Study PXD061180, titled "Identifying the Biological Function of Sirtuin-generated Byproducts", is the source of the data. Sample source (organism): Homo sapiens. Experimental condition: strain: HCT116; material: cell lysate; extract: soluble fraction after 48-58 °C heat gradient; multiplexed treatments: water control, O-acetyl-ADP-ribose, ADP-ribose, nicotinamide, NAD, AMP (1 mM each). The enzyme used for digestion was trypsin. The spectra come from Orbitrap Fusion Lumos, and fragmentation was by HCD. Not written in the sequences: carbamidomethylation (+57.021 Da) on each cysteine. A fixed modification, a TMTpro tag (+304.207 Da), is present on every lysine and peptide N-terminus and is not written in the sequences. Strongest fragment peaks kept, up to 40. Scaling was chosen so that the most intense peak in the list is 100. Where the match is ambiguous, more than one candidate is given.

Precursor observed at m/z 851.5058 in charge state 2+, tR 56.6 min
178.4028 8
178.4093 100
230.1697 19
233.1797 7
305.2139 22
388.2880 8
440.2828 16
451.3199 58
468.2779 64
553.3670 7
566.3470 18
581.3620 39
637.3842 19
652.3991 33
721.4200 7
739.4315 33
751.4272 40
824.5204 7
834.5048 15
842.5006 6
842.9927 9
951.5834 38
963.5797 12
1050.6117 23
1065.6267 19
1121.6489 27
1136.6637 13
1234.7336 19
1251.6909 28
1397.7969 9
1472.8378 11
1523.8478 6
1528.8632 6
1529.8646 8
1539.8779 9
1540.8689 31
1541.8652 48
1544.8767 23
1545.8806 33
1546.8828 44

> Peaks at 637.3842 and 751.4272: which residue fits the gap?
The spacing of 114.0430 matches asparagine (N), whose residue mass is 114.0429.

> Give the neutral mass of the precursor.
It comes to 1700.997 Da, via (m/z − 1.00728) × 2.

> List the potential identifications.
1. YIASLVNADK: 0.99

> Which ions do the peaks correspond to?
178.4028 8 ?
178.4093 100 ?
230.1697 19 ?
233.1797 7 ?
305.2139 22 whole tag
388.2880 8 ?
440.2828 16 a1
451.3199 58 y1
468.2779 64 b1
553.3670 7 a2
566.3470 18 y2
581.3620 39 b2
637.3842 19 y3
652.3991 33 b3
721.4200 7 b4-H2O
739.4315 33 b4
751.4272 40 y4
824.5204 7 ?
834.5048 15 b5-H2O
842.5006 6 parent-H2O++
842.9927 9 parent-NH3++
951.5834 38 b6
963.5797 12 y6
1050.6117 23 y7
1065.6267 19 b7
1121.6489 27 y8
1136.6637 13 b8
1234.7336 19 y9
1251.6909 28 b9
1397.7969 9 ?
1472.8378 11 ?
1523.8478 6 ?
1528.8632 6 ?
1529.8646 8 ?
1539.8779 9 ?
1540.8689 31 ?
1541.8652 48 ?
1544.8767 23 ?
1545.8806 33 ?
1546.8828 44 ?

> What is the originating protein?
Vacuolar protein sorting-associated protein 33B (VPS33B, Q9H267), residues 94 to 103.

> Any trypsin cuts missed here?
It has none.

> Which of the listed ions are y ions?
y1, y2, y3, y4, y6, y7, y8 and y9.

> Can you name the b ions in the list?
b1, b2, b3, b4, b6, b7, b8 and b9.